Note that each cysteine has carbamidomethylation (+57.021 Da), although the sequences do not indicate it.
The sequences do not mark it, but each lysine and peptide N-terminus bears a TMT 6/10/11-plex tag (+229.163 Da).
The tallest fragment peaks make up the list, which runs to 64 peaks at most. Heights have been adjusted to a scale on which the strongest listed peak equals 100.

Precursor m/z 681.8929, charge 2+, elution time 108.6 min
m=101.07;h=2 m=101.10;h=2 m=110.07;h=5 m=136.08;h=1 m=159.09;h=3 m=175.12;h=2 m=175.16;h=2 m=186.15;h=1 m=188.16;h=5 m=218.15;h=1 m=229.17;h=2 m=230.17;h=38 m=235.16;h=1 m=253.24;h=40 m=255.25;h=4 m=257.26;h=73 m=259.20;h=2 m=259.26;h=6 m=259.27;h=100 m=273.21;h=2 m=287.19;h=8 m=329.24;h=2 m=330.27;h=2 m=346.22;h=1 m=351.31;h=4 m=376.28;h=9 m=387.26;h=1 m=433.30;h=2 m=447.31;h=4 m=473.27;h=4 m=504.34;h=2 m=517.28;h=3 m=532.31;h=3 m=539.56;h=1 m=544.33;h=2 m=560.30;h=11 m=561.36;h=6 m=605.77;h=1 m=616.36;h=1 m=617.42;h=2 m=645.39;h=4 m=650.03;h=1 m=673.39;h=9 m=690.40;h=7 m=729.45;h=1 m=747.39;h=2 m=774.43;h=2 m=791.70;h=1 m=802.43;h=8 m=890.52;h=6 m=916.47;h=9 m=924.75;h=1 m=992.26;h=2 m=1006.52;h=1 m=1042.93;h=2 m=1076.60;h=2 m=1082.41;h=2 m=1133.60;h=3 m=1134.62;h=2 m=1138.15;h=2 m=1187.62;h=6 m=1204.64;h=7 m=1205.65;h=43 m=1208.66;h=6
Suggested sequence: GWSIENAK
Probability correct: 99%
Calculated mass: 1361.7709 Da | Mass error: +0.3 ppm | Share of listed intensity explained: 28% | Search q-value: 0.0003 | Protein: Uncharacterized protein (MGAL_10B084488, A0A8B6G2Q0) | Precursor neutral mass: 1361.771 Da
Labelled peaks: 376.28 (y1+); 447.31 (y2+); 561.36 (y3+); 690.40 (y4+); 890.52 (y6+); 1076.60 (y7+); 287.19 (b1+); 473.27 (b2+); 560.30 (b3+); 673.39 (b4+); 802.43 (b5+); 916.47 (b6+); 544.33 (y3-NH3+); 259.20 (a1+); 532.31 (a3+); 645.39 (a4+); 774.43 (a5+); 159.09 (Imm-W); 230.17 (cleaved tag)
Probably mixed in: ATDVMLAGK (2+, m/z 682.40): 433.30 (y2+); 504.34 (y3+); 517.28 (b3+); 617.42 (y4+); 747.39 (b5+)

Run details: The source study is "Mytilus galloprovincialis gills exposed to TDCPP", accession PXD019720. Species: Mytilus galloprovincialis. Digestion was done with trypsin. Mass spectrometer: LTQ Orbitrap Elite.